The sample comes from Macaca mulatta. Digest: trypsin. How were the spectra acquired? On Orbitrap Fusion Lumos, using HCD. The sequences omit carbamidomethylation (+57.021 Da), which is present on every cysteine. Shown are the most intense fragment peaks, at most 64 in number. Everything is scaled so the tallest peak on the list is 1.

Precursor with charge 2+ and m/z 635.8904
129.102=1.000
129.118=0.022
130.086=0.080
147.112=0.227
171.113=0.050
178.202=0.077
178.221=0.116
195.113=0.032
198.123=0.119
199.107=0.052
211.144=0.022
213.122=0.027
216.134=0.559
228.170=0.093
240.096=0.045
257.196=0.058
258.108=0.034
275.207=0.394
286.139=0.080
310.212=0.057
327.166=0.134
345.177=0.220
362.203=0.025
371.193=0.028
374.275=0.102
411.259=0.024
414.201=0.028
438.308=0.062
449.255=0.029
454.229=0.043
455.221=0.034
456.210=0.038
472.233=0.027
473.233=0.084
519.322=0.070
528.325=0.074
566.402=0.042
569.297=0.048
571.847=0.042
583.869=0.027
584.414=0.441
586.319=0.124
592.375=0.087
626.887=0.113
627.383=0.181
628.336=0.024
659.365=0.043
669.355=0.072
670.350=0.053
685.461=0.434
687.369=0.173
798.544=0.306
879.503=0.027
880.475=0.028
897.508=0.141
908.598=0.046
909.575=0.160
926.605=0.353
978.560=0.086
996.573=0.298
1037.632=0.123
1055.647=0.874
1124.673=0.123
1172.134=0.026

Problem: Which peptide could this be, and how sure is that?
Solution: SKEQLTPLVKK
Assignment confidence: confident

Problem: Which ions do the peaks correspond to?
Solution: 129.102: y1-H2O; 1055.647: y9; 216.134: b2; 584.414: y5; 685.461: y6; 275.207: y2; 926.605: y8; 798.544: y7; 996.573: b9; 147.112: y1; 345.177: b3; 627.383: precursor-NH3^2+; 687.369: b6; 909.575: y8-NH3; 897.508: b8; 327.166: b3-H2O; 586.319: b5; 1124.673: b10; 1037.632: y9-H2O; 198.123: b2-H2O; 626.887: precursor-H2O^2+; 374.275: y3; 228.170: VK internal; 592.375: y10^2+; 978.560: b9-H2O; 473.233: b4; 130.086: y1-NH3; 528.325: y9^2+; 669.355: b6-H2O; 519.322: y9-H2O^2+; 438.308: PLVK internal; 257.196: y2-H2O; 310.212: PLV internal; 199.107: b2-NH3; 569.297: b5-NH3; 908.598: y8-H2O; 240.096: EQ-H2O internal; 456.210: b4-NH3; 455.221: b4-H2O; 258.108: EQ internal; 449.255: b8^2+; 880.475: b8-NH3; 371.193: EQL internal; 879.503: b8-H2O; 583.869: y10-NH3^2+; 411.259: TPLV internal; 211.144: PL internal

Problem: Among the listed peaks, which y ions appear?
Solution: y1, y2, y3, y5, y6, y7, y8, y9 and y10.